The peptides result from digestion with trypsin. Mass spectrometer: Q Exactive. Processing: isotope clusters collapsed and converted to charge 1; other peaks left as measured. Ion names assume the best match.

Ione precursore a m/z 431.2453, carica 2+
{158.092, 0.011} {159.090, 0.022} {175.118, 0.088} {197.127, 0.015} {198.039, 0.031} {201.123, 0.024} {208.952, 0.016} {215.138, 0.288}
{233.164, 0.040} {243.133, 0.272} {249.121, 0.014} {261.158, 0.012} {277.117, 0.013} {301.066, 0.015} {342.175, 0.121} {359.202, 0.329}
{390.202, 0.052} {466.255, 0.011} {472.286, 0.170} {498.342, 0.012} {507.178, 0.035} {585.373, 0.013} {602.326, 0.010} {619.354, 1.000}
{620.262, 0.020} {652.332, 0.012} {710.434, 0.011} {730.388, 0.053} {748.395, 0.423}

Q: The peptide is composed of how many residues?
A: Residue count: 7.

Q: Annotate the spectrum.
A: 158.092 y1-NH3 | 175.118 y1 | 215.138 a2 | 233.164 int FL-CO | 243.133 b2 | 249.121 int EF-CO | 261.158 int FL | 277.117 int EF | 342.175 y3-NH3 | 359.202 y3 | 390.202 b3 | 472.286 y4 | 602.326 y5-NH3 | 619.354 y5 | 730.388 y6-H2O | 748.395 y6

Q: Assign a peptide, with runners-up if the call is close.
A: IEFLPSR, probability 99%

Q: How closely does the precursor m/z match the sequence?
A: That is an error of +0.5 ppm, since the calculated m/z is 431.2451.

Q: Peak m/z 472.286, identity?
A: m/z 472.286 is identified as y4, representing the last 4 residues (LPSR), charge 1+.

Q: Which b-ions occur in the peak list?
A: b2 and b3.